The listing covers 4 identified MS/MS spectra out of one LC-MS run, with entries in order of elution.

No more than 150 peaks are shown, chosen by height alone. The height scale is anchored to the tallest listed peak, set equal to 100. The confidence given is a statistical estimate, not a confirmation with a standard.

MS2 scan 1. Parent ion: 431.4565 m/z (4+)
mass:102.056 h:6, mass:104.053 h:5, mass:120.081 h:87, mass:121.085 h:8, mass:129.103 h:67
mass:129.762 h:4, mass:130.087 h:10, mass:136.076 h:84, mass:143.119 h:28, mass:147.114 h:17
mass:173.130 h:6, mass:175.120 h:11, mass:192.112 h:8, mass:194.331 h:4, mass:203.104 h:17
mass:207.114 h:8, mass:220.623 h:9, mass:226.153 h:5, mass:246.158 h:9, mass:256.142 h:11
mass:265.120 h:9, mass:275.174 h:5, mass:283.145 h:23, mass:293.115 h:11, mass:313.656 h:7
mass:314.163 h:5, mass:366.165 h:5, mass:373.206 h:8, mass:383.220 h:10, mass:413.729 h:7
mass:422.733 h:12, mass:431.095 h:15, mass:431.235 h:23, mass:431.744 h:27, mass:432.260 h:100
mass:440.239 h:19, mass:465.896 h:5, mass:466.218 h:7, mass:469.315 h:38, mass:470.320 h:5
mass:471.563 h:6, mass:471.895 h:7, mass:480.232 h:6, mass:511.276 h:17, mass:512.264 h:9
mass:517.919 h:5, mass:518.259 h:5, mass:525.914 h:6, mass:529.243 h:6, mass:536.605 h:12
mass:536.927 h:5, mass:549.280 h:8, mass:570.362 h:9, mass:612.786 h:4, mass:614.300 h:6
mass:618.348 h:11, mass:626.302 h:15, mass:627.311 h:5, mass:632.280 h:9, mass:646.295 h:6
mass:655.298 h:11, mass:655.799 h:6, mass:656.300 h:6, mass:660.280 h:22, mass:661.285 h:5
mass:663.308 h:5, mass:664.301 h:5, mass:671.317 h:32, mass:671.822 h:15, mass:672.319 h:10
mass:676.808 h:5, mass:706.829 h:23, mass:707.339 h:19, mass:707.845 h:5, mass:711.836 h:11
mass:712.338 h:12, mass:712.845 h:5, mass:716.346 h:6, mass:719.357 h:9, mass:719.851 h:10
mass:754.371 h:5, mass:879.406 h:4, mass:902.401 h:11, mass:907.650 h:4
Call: FYANDRTTGADAGHAR (0.99)
Bonds covered: 11 of 15; Order not shown by the fragments: D5-T8, G9-A10
Marked peaks: 120.08 (immonium F) | 121.09 (immonium F 13C) | 136.08 (immonium Y) | 175.12 (y1) | 192.11 (y3 2+) | 203.10 (TT internal) | 220.62 (y4 2+) | 246.16 (y2) | 256.14 (y5 2+) | 283.15 (a2) | 313.66 (y6 2+) | 383.22 (y3) | 440.24 (y4) | 471.56 (y14 3+) | 471.90 (y14 3+ 13C) | 511.28 (y5) | 525.91 (y15 3+) | 614.30 (y12 2+) | 626.30 (y6) | 627.31 (y6 13C) | 671.32 (y13 2+) | 671.82 (y13 2+ 13C) | 672.32 (y13 2+ 13C2) | 754.37 (y8)

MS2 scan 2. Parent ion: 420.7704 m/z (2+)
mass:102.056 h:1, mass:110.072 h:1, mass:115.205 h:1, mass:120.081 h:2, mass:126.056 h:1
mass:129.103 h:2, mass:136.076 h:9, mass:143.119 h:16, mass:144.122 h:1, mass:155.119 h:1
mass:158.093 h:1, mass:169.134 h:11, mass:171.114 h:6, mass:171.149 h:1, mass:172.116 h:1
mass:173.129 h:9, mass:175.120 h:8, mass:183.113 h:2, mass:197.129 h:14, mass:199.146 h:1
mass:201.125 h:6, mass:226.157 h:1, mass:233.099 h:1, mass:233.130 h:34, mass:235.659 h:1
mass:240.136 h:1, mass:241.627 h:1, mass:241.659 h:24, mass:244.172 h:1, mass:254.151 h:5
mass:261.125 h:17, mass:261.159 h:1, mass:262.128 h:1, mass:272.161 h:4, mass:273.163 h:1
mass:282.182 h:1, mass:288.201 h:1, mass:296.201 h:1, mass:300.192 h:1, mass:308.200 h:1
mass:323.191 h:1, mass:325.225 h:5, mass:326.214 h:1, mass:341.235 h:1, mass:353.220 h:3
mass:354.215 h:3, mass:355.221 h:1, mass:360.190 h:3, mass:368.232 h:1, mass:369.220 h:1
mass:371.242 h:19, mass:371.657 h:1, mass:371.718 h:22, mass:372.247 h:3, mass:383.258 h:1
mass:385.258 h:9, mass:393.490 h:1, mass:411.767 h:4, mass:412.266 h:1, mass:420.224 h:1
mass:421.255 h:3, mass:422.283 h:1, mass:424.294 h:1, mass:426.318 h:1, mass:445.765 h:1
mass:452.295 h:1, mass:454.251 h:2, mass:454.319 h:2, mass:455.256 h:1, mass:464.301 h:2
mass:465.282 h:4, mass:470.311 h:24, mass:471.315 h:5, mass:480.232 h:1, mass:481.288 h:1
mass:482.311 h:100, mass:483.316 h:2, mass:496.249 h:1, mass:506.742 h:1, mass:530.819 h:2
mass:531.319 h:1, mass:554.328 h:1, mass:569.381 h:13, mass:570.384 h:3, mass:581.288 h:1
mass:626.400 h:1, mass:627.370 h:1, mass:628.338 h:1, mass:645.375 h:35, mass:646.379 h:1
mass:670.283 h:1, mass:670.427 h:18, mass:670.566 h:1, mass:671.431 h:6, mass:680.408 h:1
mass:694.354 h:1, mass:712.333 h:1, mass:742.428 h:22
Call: GLTVVPVR (0.99)
Bonds covered: 5 of 7; Order not shown by the fragments: G1-L2, P6-V7
Marked peaks: 143.12 (a2) | 144.12 (a2 13C) | 158.09 (y1-NH3) | 171.11 (b2) | 172.12 (b2 13C) | 175.12 (y1) | 235.66 (y4 2+) | 254.15 (b3-H2O) | 272.16 (b3) | 273.16 (b3 13C) | 282.18 (TVV-H2O internal) | 296.20 (VVP internal) | 300.19 (TVV internal) | 353.22 (b4-H2O) | 354.22 (y3-NH3) | 355.22 (y3-NH3 13C) | 371.24 (y3) | 372.25 (y3 13C) | 383.26 (y7-H2O 2+) | 411.77 (precursor-H2O 2+) | 412.27 (precursor-H2O 2+ 13C) | 470.31 (y4) | 471.32 (y4 13C) | 569.38 (y5) | 570.38 (y5 13C) | 670.43 (y6) | 671.43 (y6 13C)
Probably mixed in: VPYPPLR, charge 2, m/z 421.25; its peaks: 197.13 (b2) | 360.19 (b3) | 385.26 (y3) | 482.31 (y4) | 645.38 (y5) | 742.43 (y6)

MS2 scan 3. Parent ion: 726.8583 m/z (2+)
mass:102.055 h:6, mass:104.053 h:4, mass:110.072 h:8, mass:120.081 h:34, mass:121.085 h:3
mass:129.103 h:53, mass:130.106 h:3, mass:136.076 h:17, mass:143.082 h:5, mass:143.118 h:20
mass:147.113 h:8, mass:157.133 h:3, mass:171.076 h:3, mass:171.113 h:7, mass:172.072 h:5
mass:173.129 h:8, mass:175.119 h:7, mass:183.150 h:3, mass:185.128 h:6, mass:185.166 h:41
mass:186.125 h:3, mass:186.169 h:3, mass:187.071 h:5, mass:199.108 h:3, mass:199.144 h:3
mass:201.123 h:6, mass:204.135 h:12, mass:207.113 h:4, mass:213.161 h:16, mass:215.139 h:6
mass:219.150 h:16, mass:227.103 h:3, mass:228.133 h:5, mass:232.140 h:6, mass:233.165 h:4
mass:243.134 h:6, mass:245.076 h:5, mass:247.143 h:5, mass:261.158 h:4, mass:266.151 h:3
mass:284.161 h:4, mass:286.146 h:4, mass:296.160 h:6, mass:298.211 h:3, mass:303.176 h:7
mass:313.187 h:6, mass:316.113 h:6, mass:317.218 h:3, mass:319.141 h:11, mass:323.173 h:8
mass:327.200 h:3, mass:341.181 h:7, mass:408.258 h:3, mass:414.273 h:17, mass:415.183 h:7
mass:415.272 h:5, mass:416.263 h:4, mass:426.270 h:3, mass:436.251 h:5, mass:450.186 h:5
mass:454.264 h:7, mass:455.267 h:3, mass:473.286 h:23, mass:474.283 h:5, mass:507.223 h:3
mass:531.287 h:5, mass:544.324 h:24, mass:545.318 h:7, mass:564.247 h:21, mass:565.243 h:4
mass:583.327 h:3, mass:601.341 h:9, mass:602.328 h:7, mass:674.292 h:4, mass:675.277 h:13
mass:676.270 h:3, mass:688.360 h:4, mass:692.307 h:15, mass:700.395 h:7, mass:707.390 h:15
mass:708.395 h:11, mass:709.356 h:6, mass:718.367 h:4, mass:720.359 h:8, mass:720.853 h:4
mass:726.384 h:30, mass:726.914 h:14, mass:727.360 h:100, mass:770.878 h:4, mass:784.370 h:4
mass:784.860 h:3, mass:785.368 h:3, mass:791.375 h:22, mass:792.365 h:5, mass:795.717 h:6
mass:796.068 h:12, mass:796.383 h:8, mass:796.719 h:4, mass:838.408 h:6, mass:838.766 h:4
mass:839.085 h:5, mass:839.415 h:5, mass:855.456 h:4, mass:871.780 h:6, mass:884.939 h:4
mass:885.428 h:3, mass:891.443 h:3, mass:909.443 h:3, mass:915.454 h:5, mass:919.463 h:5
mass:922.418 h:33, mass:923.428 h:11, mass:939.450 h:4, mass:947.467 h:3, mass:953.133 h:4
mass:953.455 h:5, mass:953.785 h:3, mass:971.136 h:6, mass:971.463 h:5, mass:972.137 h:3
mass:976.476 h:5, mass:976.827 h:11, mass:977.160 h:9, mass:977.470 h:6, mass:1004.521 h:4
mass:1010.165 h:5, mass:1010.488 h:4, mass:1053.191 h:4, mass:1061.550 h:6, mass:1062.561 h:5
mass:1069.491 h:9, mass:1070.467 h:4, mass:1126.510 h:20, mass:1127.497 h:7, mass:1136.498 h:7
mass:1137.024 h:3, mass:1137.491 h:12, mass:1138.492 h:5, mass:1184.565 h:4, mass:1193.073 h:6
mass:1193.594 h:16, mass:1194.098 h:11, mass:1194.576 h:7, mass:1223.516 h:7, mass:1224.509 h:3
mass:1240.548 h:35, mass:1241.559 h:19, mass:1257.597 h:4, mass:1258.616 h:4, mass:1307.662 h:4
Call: VINGFMVQGGGMDK (0.99)
Bonds covered: 9 of 13; Order not shown by the fragments: V1-I2, G10-D13
Marked peaks: 104.05 (immonium M) | 120.08 (immonium F) | 121.09 (immonium F 13C) | 129.10 (y1-H2O) | 130.11 (y1-H2O 13C) | 147.11 (y1) | 172.07 (GGG internal) | 185.17 (a2) | 186.17 (a2 13C) | 213.16 (b2) | 319.14 (NGF internal) | 327.20 (b3) | 450.19 (NGFM internal) | 507.22 (y5) | 531.29 (b5) | 564.25 (y6) | 674.29 (y7-H2O) | 675.28 (y7-NH3) | 692.31 (y7) | 791.38 (y8) | 922.42 (y9) | 923.43 (y9 13C) | 1069.49 (y10) | 1126.51 (y11) | 1223.52 (y12-NH3) | 1224.51 (y12-NH3 13C) | 1240.55 (y12) | 1241.56 (y12 13C)

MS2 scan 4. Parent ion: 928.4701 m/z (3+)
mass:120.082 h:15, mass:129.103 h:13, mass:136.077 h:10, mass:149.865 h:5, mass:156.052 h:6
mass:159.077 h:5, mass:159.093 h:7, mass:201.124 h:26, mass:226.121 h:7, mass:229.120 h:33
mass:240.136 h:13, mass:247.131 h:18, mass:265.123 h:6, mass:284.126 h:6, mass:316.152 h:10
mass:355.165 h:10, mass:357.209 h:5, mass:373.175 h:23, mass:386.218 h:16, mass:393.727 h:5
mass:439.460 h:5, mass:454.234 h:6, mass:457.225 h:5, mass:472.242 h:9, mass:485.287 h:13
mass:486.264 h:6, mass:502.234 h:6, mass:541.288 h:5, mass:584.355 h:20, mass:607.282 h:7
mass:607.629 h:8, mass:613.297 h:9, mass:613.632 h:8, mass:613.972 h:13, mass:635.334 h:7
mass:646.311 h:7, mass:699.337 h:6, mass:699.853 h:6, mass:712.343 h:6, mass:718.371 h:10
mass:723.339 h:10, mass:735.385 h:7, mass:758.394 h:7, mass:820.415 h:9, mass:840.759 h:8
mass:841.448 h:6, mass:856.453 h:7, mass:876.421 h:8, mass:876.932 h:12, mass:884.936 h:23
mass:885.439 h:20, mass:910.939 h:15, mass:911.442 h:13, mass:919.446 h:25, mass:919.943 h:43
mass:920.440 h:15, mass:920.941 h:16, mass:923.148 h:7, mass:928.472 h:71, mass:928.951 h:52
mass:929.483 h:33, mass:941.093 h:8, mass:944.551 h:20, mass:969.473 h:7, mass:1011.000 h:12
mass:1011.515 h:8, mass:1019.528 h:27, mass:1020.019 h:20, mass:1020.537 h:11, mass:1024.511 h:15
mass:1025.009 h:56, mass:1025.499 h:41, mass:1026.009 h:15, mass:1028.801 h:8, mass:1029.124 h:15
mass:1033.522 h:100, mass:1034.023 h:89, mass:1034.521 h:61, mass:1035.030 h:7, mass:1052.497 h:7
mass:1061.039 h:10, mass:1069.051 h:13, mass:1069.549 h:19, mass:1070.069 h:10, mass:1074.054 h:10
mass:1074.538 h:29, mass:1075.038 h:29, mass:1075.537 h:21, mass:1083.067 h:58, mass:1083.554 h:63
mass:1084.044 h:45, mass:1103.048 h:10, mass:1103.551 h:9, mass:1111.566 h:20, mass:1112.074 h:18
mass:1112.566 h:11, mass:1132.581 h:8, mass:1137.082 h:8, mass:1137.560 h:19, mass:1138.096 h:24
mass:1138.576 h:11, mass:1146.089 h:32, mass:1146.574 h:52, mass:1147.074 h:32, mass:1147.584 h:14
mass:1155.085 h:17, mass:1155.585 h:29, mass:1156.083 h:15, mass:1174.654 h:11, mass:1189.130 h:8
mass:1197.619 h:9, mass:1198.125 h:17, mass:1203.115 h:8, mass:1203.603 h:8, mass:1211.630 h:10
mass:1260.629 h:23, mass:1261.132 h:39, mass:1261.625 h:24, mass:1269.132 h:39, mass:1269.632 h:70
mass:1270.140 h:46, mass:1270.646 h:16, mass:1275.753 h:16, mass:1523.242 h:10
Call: QPERPDRFLEELEESPIVGSIDLD (0.99)
Bonds covered: 11 of 23; Order not shown by the fragments: Q1-P2, P5-E13, S15-I17, L23-D24
Marked peaks: 120.08 (immonium F) | 201.12 (SI internal) | 226.12 (b2) | 229.12 (y2-H2O) | 247.13 (y2) | 316.15 (SID internal) | 355.17 (b3) | 373.18 (GSID internal) | 718.37 (y7) | 758.39 (PDRFLE internal) | 820.42 (b13 2+) | 876.42 (b14-NH3 2+) | 884.94 (b14 2+) | 885.44 (b14 2+ 13C) | 919.45 (b15-H2O 2+) | 919.94 (b15-NH3 2+) | 920.44 (b15-NH3 2+ 13C) | 920.94 (b15-NH3 2+ 13C2) | 928.47 (precursor 3+) | 1024.51 (b17-H2O 2+) | 1025.01 (b17-NH3 2+) | 1033.52 (b17 2+) | 1034.02 (b17 2+ 13C) | 1034.52 (b17 2+ 13C2) | 1035.03 (b17 2+ 13C3) | 1074.05 (b18-H2O 2+) | 1074.54 (b18-NH3 2+) | 1075.04 (b18-NH3 2+ 13C) | 1075.54 (b18-NH3 2+ 13C2) | 1083.07 (b18 2+) | 1103.05 (b19-NH3 2+) | 1103.55 (b19-NH3 2+ 13C) | 1111.57 (b19 2+) | 1112.07 (b19 2+ 13C) | 1137.08 (y20 2+) | 1146.09 (b20-H2O 2+) | 1146.57 (b20-NH3 2+) | 1147.07 (b20-NH3 2+ 13C) | 1147.58 (b20-NH3 2+ 13C2) | 1155.09 (b20 2+) | 1155.59 (b20 2+ 13C) | 1156.08 (b20 2+ 13C2) | 1203.12 (b21-NH3 2+) | 1211.63 (b21 2+) | 1260.63 (b22-NH3 2+) | 1261.13 (b22-NH3 2+ 13C) | 1261.63 (b22-NH3 2+ 13C2) | 1269.13 (b22 2+) | 1269.63 (b22 2+ 13C) | 1270.14 (b22 2+ 13C2) | 1270.65 (b22 2+ 13C3)

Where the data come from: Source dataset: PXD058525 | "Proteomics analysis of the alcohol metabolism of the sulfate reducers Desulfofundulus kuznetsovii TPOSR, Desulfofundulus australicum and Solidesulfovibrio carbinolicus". Recorded for this sample: material: cells; genotype: wild type; treatment: electron donor: methanol; dose: 20 mM; medium: sulfate basal medium with cobalt and vitamin B12; time: mid-exponential phase. Proteolysis was carried out with trypsin. Spectra were acquired by HCD fragmentation; the instrument was Orbitrap Exploris 480.